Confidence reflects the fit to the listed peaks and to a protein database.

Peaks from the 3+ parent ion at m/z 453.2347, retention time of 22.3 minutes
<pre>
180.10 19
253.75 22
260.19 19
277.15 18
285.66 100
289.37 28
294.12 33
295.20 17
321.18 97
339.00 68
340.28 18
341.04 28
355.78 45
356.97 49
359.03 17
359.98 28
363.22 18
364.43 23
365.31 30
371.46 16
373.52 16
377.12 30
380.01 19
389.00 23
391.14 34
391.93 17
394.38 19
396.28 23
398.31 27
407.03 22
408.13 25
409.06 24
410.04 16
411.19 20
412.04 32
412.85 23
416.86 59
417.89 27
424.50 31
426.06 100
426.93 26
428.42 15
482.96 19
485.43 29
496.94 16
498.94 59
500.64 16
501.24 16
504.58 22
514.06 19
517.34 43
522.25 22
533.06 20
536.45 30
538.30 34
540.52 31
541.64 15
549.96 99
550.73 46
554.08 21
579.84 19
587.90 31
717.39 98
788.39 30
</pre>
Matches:
1. RHM(ox)EASLQELK (prob. 0.99)
Elemental formula: C56H96N18O19S | Calculated mass: 1356.6820 Da | Cleavages seen: 6 of 10 | Protein: Insulin-like growth factor-binding protein 5 (IGFBP5, P24593) | Precursor neutral mass: 1356.682 Da | Order not shown by the fragments: R1-H2, M3-E4, S6-L7, L10-K11
Fragment ions:
- 260.19: y2
- 285.66: b4++
- 294.12: b2
- 321.18: b5++
- 485.43: b8++
- 517.34: y4
- 533.06: y9++
- 549.96: b9++
- 717.39: y6
- 788.39: y7

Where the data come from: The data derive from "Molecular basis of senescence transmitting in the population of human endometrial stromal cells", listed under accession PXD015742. The analysed material came from Homo sapiens. Sample conditions: strain: endometrial stromal cells from menstrual blood; material: conditioned medium (secretome); treatment: untreated (young control); medium: serum-free DMEM/F12, 16 h conditioning. Proteins were proteolysed with trypsin. Measured on LTQ Orbitrap Velos. Fragment masses are of low resolution, good to about 0.5 m/z.